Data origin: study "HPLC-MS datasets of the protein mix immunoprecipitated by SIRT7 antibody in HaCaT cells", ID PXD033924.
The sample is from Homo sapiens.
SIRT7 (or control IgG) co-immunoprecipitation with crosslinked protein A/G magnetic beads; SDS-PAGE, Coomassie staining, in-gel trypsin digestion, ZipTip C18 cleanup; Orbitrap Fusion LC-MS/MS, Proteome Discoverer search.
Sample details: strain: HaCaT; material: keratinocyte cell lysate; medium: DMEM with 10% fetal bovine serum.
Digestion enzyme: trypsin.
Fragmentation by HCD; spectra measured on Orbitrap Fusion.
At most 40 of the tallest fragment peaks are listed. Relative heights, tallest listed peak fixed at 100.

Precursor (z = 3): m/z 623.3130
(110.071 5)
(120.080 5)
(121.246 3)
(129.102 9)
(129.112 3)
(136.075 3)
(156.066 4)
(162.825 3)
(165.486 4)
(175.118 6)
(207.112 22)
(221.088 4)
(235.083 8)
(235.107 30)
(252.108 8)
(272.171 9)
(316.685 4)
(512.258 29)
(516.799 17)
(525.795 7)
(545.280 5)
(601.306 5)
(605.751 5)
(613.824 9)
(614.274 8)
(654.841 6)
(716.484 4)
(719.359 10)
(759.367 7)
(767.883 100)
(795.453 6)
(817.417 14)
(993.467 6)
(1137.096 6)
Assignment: SFVPEEEKHEERVPR 0.99
PTMs: none
Molecular formula: C81H126N24O27
Error: -2.8 ppm
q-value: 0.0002
From protein: PHD finger protein 14 (PHF14, O94880)
Taxon: Homo sapiens
Residues the ladder does not order: S1-F2, K8-V13
Marked peaks:
| m/z | ion |
|---|---|
| 175.118 | y1 |
| 272.171 | y2 |
| 525.795 | y8^2 |
| 654.841 | y10^2 |
| 719.359 | y11^2 |
| 767.883 | y12^2 |
| 512.258 | y12^3 |
| 817.417 | y13^2 |
| 545.280 | y13^3 |
| 235.107 | b2 |
| 759.367 | y12-NH3^2 |
| 207.112 | a2 |
| 110.071 | Imm-H |
| 120.080 | Imm-F |
| 129.112 | Imm-R |